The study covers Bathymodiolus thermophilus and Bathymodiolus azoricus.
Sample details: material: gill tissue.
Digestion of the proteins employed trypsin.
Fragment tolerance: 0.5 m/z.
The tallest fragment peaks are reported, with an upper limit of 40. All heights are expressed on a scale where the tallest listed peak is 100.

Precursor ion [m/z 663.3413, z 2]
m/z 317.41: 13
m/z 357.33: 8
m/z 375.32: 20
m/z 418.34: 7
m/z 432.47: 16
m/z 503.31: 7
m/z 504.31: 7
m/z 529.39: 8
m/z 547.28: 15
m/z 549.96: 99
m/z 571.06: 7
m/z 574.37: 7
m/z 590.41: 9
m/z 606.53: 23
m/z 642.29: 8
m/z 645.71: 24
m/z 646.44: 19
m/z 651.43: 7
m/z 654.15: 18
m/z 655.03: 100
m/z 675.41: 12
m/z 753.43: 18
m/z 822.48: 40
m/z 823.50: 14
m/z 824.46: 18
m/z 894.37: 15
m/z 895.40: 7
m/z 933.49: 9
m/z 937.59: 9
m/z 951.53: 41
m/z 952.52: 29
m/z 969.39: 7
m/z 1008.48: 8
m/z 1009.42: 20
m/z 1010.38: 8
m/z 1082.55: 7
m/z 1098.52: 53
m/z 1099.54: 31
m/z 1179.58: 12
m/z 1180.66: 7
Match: NLFEFKDDVAK
Probability: 99%
Alternatives: nothing close
Calculated mass: 1324.6663 Da
Intensity explained: 68%
Observed mass: 1324.668 Da
Residues whose order the peaks leave open: V9-A10
Ions assigned: [(317.41, "y3"), (432.47, "y4"), (547.28, "y5"), (675.41, "y6"), (822.48, "y7"), (951.53, "y8"), (1098.52, "y9"), (549.96, "y9^2+"), (606.53, "y10^2+"), (375.32, "b3"), (651.43, "b5"), (894.37, "b7"), (1009.42, "b8"), (1179.58, "b10"), (590.41, "b10^2+"), (529.39, "y5-18"), (933.49, "y8-18"), (357.33, "b3-18"), (654.15, "precursor-18^2+"), (823.50, "y7 isotope"), (895.40, "b7 isotope"), (952.52, "y8 isotope"), (1010.38, "b8 isotope"), (1099.54, "y9 isotope"), (1180.66, "b10 isotope")]